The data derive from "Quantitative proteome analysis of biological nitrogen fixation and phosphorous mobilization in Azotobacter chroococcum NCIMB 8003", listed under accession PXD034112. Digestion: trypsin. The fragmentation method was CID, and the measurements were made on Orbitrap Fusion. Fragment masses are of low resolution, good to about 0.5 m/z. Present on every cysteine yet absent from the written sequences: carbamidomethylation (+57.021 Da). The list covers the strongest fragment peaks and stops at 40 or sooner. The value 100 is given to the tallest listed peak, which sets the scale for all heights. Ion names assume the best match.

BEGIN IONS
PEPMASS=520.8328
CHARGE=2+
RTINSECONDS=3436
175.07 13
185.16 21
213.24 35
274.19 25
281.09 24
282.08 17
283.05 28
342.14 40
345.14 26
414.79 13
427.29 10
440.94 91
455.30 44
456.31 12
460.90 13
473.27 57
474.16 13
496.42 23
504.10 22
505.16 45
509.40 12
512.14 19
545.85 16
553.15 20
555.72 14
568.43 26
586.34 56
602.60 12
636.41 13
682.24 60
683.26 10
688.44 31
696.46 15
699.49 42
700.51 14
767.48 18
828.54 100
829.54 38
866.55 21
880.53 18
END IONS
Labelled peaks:
- 175.07: y_1
- 274.19: y_2
- 345.14: y_3
- 473.27: y_4
- 586.34: y_5
- 699.49: y_6
- 828.54: y_7
- 414.79: y_7²⁺
- 213.24: b_2
- 342.14: b_3
- 455.30: b_4
- 568.43: b_5
- 696.46: b_6
- 767.48: b_7
- 866.55: b_8
- 185.16: a_2
- 427.29: a_4
- 474.16: y_4 13C
- 700.51: y_6 13C
- 829.54: y_7 13C
First choice: VLEIIQAVR
ID confidence: very strong, 99%
Alternatives: n/a
Formula: C47H85N13O13 | Monoisotopic mass: 1039.6390 Da | Explained intensity: 56% | Measured neutral mass: 1039.651 Da